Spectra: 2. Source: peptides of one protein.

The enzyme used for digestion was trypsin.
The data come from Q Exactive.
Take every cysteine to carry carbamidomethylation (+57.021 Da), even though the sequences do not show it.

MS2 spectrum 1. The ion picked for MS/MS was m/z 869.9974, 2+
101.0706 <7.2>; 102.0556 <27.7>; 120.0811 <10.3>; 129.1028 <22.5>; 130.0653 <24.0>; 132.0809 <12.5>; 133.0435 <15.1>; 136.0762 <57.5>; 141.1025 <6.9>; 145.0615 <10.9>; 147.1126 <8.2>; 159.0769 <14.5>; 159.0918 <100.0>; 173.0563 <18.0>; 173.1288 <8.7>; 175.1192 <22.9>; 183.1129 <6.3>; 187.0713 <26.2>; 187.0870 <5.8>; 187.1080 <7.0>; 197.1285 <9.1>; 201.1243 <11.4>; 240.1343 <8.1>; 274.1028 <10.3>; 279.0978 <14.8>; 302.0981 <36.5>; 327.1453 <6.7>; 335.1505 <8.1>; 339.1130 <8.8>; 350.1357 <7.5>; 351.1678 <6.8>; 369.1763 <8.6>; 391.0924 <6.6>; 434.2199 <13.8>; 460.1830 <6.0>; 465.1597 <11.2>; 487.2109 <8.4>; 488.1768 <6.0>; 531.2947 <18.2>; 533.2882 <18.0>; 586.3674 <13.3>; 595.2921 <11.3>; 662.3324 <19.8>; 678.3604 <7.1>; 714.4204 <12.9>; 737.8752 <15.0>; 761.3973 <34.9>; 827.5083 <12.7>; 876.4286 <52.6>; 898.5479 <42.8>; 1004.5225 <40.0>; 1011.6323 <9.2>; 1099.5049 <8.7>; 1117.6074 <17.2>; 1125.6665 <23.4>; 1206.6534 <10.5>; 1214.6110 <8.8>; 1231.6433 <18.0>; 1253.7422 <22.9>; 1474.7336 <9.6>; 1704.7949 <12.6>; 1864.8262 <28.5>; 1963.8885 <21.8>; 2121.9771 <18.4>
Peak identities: {"immonium Q": 101.0706, "a1": 102.0556, "a2": 159.0769, "y1": 175.1192, "b2": 187.0713, "b4-H2O": 369.1763, "y6": 586.3674, "y7": 714.4204, "y8": 827.5083, "y9": 898.5479, "y10": 1011.6323, "y11": 1125.6665, "y12": 1253.7422}
Proposed sequence: EGISVQNIALQGALGLR (99%)

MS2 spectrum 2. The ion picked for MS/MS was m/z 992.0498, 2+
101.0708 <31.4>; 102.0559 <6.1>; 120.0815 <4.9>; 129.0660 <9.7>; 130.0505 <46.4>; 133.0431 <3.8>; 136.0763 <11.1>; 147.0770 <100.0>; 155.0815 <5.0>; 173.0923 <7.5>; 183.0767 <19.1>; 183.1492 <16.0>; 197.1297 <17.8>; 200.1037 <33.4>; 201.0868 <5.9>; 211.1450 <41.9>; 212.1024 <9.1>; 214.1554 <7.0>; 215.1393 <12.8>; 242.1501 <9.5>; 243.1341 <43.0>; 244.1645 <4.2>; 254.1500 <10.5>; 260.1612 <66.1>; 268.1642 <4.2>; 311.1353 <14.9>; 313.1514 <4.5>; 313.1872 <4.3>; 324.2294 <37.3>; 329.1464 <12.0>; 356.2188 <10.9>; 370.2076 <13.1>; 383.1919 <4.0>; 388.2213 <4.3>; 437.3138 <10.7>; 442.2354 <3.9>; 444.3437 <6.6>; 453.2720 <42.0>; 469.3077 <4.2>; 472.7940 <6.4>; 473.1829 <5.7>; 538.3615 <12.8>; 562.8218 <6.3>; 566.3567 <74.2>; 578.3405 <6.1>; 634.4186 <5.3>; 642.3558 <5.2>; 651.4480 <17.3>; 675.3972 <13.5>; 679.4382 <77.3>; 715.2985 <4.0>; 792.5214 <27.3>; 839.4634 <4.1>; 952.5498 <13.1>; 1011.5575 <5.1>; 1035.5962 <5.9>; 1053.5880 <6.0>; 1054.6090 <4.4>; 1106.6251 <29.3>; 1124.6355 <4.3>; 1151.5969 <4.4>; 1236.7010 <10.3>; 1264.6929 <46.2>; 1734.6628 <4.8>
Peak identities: {"immonium Q": 101.0708, "immonium E": 102.0559, "y1-H2O": 129.0660, "y1-NH3": 130.0505, "immonium C(cam)": 133.0431, "y1": 147.0770, "internal-TA-H2O": 155.0815, "internal-TA": 173.0923, "internal-EA-H2O": 183.0767, "a2": 183.1492, "internal-TI-H2O": 197.1297, "internal-AQ": 200.1037, "internal-EA": 201.0868, "b2": 211.1450, "internal-TI": 215.1393, "y2-H2O": 242.1501, "y2-NH3": 243.1341, "y2": 260.1612, "internal-EAQ-H2O": 311.1353, "internal-AQL": 313.1872, "b3": 324.2294, "internal-EAQ": 329.1464, "internal-LLE": 356.2188, "y3-H2O": 370.2076, "y3": 388.2213, "b4": 437.3138, "y4-NH3": 442.2354, "internal-PLLE": 453.2720, "a5": 538.3615, "b5": 566.3567, "a6": 651.4480, "b6": 679.4382, "b7": 792.5214, "b8": 952.5498, "b9-H2O": 1035.5962, "b10-H2O": 1106.6251, "b10": 1124.6355, "b12-H2O": 1264.6929}
Proposed sequence: IPLLELLCTAGTIEAQLQ (99%)

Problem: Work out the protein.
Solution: Lipoprotein (HMPREF9195_02198, A0AA87NQJ5, Treponema medium).

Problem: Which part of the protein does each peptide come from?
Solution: EGISVQNIALQGALGLR (79-95), IPLLELLCTAGTIEAQLQ (220-237).

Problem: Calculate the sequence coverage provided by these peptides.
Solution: covered=35; length=237 residues; coverage=15%